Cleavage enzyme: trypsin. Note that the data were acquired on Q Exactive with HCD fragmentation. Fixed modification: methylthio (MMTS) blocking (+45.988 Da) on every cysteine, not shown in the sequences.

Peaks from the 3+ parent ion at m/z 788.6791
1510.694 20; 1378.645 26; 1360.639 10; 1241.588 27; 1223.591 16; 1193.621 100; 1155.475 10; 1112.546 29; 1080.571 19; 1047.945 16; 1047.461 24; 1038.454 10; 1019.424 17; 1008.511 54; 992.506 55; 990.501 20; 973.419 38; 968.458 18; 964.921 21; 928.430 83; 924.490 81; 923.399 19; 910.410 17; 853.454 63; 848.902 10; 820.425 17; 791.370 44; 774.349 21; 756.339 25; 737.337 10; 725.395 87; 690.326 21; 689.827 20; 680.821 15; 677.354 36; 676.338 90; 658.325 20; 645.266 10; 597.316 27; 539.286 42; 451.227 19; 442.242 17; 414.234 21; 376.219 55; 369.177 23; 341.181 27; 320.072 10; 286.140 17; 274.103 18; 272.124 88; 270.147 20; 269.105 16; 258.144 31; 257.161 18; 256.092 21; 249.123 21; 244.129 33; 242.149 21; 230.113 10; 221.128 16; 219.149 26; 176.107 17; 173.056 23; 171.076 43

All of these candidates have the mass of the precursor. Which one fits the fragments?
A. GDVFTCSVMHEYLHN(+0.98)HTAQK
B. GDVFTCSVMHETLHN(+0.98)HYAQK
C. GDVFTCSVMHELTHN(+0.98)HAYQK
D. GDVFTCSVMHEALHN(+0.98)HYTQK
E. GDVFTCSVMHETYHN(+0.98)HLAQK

GDVFTCSVMHEALHN(+0.98)HYTQK, labeled D.

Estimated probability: 99%
Matched peaks:
173.056	b2
221.128	internal FT-CO
230.113	internal TQ
244.129	a3
249.123	internal FT
257.161	y2-H2O
258.144	y2-NH3
269.105	internal MH
270.147	y4 2+
272.124	b3
376.219	y3
451.227	internal HEAL
539.286	y4
658.325	y5-H2O
676.338	y5
680.821	y11-H2O 2+
689.827	y11 2+
690.326	y11 2+ iso1
774.349	y6-NH3
791.370	y6
910.410	y7-H2O
928.430	y7
973.419	y16 2+
1112.546	y9
1223.591	y10-H2O
1241.588	y10
1360.639	y11-H2O
1378.645	y11